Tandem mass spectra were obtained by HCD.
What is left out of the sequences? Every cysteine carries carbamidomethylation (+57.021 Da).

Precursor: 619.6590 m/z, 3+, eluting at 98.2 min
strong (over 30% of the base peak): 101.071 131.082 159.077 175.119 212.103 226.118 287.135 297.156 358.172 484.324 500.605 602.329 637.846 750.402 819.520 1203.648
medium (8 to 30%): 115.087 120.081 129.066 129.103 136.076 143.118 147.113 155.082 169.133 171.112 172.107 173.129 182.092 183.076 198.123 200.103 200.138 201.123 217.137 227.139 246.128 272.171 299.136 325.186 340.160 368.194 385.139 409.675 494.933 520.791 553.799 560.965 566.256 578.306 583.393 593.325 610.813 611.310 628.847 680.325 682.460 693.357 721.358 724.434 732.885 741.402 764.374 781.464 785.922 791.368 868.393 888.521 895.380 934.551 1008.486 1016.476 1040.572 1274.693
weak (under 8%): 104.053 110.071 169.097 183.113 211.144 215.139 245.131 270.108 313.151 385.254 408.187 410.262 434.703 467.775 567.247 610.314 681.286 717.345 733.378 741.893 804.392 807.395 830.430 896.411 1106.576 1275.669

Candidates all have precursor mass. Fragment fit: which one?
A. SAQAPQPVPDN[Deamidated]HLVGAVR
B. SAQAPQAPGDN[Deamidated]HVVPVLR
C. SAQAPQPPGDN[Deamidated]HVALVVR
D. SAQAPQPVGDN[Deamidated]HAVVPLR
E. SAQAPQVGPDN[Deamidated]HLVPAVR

B - SAQAPQAPGDN[Deamidated]HVVPVLR. Ion types: b and y; matched: 9 for A, 18 for B, 9 for C, 12 for D and 8 for E.

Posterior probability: 99%
Annotated peaks: 175.119 -> y1, 484.324 -> y4, 583.393 -> y5, 682.460 -> y6, 819.520 -> y7, 410.262 -> y7^2, 934.551 -> y8, 467.775 -> y8^2, 553.799 -> y10^2, 1203.648 -> y11, 602.329 -> y11^2, 1274.693 -> y12, 637.846 -> y12^2, 750.402 -> y14^2, 785.922 -> y15^2, 159.077 -> b2, 287.135 -> b3, 358.172 -> b4, 593.325 -> y11-18^2, 628.847 -> y12-18^2, 693.357 -> y13-17^2, 741.402 -> y14-18^2, 741.893 -> y14-17^2, 270.108 -> b3-17, 340.160 -> b4-18, 566.256 -> b6-17, 791.368 -> b9-17, 131.082 -> a2, 155.082 -> internal PG, 169.097 -> internal AP, 172.107 -> internal AQ-28, 198.123 -> internal PQ-28, 200.103 -> internal AQ, 226.118 -> internal PQ, 297.156 -> internal QAP, 368.194 -> internal AQAP, 385.139 -> internal PGDN[Deamidated], 101.071 -> imm(Q), 110.071 -> imm(H)